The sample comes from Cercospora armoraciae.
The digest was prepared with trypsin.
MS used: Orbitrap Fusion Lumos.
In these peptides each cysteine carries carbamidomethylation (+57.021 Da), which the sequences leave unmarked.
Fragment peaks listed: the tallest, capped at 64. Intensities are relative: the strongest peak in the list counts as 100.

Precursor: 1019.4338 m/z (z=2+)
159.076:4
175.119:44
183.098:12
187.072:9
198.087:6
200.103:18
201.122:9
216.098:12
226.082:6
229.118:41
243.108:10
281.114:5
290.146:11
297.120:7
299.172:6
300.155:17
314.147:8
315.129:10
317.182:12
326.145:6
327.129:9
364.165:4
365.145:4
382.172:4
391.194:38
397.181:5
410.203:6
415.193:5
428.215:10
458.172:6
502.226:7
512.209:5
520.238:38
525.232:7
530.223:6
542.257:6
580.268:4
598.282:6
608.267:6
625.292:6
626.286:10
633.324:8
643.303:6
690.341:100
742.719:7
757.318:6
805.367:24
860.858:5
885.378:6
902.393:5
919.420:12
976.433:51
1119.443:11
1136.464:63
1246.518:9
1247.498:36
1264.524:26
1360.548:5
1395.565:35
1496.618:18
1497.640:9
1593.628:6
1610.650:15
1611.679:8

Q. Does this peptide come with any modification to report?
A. Yes. Present: deamidation on N12.

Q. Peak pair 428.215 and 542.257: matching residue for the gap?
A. The peaks are 114.042 apart, matching asparagine (N) with residue mass 114.043.

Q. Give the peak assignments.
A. {"175.119": "y1+ +R", "290.146": "y2+ +D", "391.194": "y3+ +T", "520.238": "y4+ +E", "633.324": "y5+ +L", "690.341": "y6+ +G", "805.367": "y7+ +N[Deamidated]", "919.420": "y8+ +N", "976.433": "y9+ +G", "1136.464": "y10+ +C", "1264.524": "y11+ +Q", "1395.565": "y12+ +M", "1496.618": "y13+ +T", "1610.650": "y14+ +N", "229.118": "b2+ +LD", "300.155": "b3+ +A", "428.215": "b4+ +Q", "542.257": "b5+ +N", "643.303": "b6+ +T", "502.226": "y4-H2O+", "1246.518": "y11-H2O+", "1247.498": "y11-NH3+", "1593.628": "y14-NH3+", "860.858": "y15-H2O++", "410.203": "b4-H2O+", "525.232": "b5-NH3+", "625.292": "b6-H2O+", "757.318": "b7-NH3+", "885.378": "b8-NH3+", "201.122": "a2+", "159.076": "int. DA-CO", "187.072": "int. DA", "198.087": "int. NT-H2O", "200.103": "int. AQ", "216.098": "int. NT", "243.108": "int. QN", "314.147": "int. AQN", "315.129": "int. DAQ", "415.193": "int. AQNT"}

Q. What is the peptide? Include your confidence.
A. LDAQNTMQCGNN[Deamidated]GLETDR
Posterior probability: 0.99

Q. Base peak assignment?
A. The ion y6+ gives the peak at m/z 690.341; it corresponds to the last 6 residues (GLETDR), charge 1+.